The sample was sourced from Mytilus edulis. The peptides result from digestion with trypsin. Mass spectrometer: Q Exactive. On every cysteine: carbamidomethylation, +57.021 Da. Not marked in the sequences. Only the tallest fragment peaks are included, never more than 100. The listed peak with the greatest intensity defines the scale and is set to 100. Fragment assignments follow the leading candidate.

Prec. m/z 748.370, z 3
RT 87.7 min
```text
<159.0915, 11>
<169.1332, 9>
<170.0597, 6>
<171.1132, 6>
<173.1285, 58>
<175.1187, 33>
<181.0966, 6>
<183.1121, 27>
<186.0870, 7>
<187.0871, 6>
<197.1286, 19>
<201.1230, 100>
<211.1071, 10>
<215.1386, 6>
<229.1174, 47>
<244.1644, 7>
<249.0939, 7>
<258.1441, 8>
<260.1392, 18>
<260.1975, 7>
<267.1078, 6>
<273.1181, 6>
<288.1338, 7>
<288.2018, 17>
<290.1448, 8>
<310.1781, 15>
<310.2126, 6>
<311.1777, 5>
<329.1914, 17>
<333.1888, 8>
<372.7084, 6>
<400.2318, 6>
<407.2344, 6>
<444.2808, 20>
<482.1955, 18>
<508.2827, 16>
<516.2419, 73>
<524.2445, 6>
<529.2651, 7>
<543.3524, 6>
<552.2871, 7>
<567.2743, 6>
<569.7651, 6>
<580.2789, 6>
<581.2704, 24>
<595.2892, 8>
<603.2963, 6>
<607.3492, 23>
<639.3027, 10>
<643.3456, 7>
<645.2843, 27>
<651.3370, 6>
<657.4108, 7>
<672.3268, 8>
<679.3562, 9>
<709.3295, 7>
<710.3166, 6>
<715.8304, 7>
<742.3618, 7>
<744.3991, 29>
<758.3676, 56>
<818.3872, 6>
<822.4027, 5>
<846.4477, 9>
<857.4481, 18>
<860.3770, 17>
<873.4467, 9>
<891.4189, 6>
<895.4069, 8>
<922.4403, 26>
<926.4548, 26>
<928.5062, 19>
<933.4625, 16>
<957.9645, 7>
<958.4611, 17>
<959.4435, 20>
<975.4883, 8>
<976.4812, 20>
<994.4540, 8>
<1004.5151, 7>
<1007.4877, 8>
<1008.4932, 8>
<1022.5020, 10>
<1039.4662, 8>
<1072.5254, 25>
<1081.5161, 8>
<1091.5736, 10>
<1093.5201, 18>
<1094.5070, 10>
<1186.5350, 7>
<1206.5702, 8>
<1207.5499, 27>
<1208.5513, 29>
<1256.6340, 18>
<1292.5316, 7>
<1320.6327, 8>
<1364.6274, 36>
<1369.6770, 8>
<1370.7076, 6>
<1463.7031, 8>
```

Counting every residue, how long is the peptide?
Residue count: 21.

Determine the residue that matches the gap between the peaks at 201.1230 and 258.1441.
Gap of 57.0211 observed, consistent with residue mass 57.0215 for glycine (G).

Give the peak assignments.
y1 +R at 175.1187, y2 +D at 290.1448, y4 +PE at 516.2419, y5 +E at 645.2843, y6 +L at 758.3676, y7 +V at 857.4481, y8 +F at 1004.5151, y10 +SD at 1206.5702, y12 +GT at 1364.6274, y13 +V at 1463.7031, b2 +TV at 201.1230, b3 +G at 258.1441, b7 at 643.3456, y2-NH3 at 273.1181, b2-H2O at 183.1121, a2 at 173.1285, precursor-H2O(3+) at 742.3618

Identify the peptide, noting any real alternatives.
1) TVGINTGHVGTSDFVLEPEDR	0.99
Probably mixed in: TWNCSGFLEAPGR, charge 2, m/z 747.84; its peaks: b2 at 288.1338, y3 at 329.1914, y4 at 400.2318, y8 at 846.4477, y11 at 1207.5499